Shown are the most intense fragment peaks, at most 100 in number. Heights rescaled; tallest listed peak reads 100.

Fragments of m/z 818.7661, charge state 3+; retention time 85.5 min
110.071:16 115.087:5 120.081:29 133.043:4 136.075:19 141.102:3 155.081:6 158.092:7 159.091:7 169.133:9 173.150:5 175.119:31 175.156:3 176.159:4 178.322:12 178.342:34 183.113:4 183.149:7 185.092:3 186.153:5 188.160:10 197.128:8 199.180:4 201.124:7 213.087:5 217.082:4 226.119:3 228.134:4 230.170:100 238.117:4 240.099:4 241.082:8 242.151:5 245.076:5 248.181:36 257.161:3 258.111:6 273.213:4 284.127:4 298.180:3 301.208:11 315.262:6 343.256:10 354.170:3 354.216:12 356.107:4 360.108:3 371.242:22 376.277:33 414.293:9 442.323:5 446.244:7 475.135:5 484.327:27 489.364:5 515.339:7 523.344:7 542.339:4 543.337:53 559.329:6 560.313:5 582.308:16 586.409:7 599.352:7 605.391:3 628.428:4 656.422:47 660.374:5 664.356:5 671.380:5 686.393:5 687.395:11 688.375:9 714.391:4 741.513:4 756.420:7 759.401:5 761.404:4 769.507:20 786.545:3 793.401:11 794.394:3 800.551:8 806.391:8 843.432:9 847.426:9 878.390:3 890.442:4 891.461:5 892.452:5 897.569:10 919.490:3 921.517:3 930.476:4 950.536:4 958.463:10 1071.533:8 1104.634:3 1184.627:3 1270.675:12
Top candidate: [+229.1629]-ALEILQEEDLIDEDDIPVR
Match confidence: 99%
Other contenders: none in contention
PTMs: a TMT 6/10/11-plex tag on the N-terminus; Elemental formula: C104[13C]4H177N24[15N]O39; Error: +1.0 ppm; Intensity explained: 44%; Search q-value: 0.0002; Observed mass: 2453.276 Da
Assigned peaks: 230.17 cleaved tag; 543.34 b3; 656.42 b4; 175.12 y1; 484.33 y4; 371.24 y3; 769.51 b5; 1270.68 b9; 354.22 y3-NH3; 301.21 b1; 897.57 b6; 958.46 y8; 843.43 y7; 414.29 b2; 1071.53 y9; 515.34 a3; 158.09 y1-NH3; 599.35 y5; 475.14 int. DEDD; 714.39 y6; 741.51 a5; 628.43 a4; 273.21 a1; 1184.63 y10; 360.11 int. DED; 257.16 y2-NH3

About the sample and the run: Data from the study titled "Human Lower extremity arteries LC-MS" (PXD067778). Sample source (organism): Homo sapiens. The study screens proteins in lower extremity arteries from patients with type 2 diabetes and from non-diabetic controls to find therapeutic targets for diabetic vascular complications. Three diabetic and three control artery samples, obtained at amputation, were labelled with a 6-plex TMT and measured together in repeated injections. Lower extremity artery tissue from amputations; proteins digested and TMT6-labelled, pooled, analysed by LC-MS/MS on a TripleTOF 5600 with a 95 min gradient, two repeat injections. The sample: material: lower extremity artery. Enzyme used for proteolysis: trypsin. Measured on TripleTOF 5600 (HCD).